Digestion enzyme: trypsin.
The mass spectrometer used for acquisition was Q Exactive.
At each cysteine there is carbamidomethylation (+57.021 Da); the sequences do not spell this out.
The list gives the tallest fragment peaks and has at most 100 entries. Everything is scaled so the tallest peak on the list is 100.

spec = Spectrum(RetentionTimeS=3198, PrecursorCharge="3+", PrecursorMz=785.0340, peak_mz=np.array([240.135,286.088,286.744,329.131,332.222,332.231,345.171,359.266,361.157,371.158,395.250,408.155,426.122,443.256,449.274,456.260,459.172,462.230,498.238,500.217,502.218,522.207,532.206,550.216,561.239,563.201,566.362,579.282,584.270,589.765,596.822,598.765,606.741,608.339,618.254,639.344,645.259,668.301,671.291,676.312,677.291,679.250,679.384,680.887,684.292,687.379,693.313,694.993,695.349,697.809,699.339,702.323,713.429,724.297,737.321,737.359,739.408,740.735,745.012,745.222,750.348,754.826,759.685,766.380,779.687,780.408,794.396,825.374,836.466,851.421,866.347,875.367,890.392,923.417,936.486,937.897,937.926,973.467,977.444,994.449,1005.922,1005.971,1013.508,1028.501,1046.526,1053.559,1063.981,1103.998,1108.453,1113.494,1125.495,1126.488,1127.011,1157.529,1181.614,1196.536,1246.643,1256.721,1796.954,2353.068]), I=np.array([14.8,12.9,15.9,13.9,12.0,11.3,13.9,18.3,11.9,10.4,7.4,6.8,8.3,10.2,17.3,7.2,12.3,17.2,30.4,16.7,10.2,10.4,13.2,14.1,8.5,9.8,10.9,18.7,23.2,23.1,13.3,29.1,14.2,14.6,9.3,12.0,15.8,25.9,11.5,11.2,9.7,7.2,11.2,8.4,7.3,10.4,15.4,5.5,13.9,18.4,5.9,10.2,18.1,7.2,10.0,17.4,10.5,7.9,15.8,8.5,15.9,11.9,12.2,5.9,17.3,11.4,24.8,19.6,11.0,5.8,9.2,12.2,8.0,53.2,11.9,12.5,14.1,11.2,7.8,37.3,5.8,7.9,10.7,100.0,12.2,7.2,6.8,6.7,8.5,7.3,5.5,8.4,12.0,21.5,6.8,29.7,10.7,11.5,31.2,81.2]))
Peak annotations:
y3 332.231
y4-18 443.256
y8-18^2 462.230
y10^2 579.282
b12-18^2 589.765
b12^2 598.765
y5 608.339
y6 679.384
b14-18^2 697.809
b7 737.359
y7 794.396
b9 923.417
b18-18^2 937.897
b10-17 977.444
b10 994.449
y19^2 1005.971
y9 1028.501
b21^2 1103.998
b11-17 1108.453
b11 1125.495
y10 1157.529
b12 1196.536
precursor 2353.068
Shortlist:
* NLDHGVTGEAMAESFDAFEKGK (0.99)
Molecular formula: C101H153N27O36S | Calculated monoisotopic mass: 2352.0692 Da | Bond coverage: 12 of 21 | Protein match: 2-oxoglutarate dehydrogenase, mitochondrial (CHLRE_12g537200v5, A0A2K3D581) | Residues: 87-108 | Protein's organism: Chlamydomonas reinhardtii | Measured neutral mass: 2352.080 Da